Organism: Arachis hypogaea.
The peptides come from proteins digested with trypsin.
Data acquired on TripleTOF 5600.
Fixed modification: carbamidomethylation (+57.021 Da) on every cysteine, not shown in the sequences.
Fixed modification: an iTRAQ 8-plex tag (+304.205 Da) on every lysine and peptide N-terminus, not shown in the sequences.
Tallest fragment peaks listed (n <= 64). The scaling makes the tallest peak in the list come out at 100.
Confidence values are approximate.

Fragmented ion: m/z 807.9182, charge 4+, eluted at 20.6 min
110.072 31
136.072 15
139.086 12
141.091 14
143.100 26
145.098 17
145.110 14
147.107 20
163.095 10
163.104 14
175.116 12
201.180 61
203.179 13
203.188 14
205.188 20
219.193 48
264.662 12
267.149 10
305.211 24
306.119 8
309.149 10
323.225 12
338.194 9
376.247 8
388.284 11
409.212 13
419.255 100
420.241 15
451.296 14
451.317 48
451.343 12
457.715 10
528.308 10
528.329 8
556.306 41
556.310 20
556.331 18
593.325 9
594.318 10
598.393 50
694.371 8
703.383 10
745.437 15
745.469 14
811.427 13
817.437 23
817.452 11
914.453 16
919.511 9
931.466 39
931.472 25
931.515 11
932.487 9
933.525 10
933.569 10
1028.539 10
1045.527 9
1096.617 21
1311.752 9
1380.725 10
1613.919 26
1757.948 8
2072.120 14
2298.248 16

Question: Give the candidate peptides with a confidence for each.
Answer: NHFNNPQTCKPSVYSTFFK [almost certain, 99%]

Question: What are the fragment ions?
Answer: 110.072 [immonium H], 305.211 [intact tag], 409.212 [b(4)²⁺], 419.255 [b(1)], 451.317 [y(1)], 528.329 [a(2)], 556.310 [b(2)], 598.393 [y(2)], 703.383 [b(3)], 745.469 [y(3)], 817.437 [b(4)], 914.453 [b(5)-NH3], 931.466 [b(5)], 933.525 [y(5)], 1028.539 [b(6)], 1096.617 [y(6)], 2298.248 [y(14)]

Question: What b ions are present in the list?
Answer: b1, b2, b3, b4, b5 and b6.